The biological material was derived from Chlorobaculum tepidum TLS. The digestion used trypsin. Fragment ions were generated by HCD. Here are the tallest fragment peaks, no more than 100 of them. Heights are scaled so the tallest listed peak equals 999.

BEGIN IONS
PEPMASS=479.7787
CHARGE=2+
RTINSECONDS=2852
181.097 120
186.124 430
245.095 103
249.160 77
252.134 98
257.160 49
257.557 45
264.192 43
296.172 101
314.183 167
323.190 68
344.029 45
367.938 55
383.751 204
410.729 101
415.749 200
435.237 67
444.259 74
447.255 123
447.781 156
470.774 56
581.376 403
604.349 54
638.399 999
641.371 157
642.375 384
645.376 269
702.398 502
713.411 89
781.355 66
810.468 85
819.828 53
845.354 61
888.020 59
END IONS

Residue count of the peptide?
The peptide is 9 residues long.

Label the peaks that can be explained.
435.237: y3, 645.376: y5, 323.190: y5^2, 702.398: y6, 415.749: y7^2, 444.259: y8^2, 257.160: b3, 314.183: b4, 581.376: y5-CH4SO, 638.399: y6-CH4SO, 383.751: y7-CH4SO^2, 296.172: b4-H2O, 447.781: p-CH4SO^2, 470.774: p-H2O^2

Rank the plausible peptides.
1) AGKGPILM[Oxidation]R (confidence 0.99)

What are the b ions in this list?
b3 and b4.

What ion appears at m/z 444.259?
m/z 444.259 is due to y8^2, that is, the last 8 residues (GKGPILMR), charge 2+.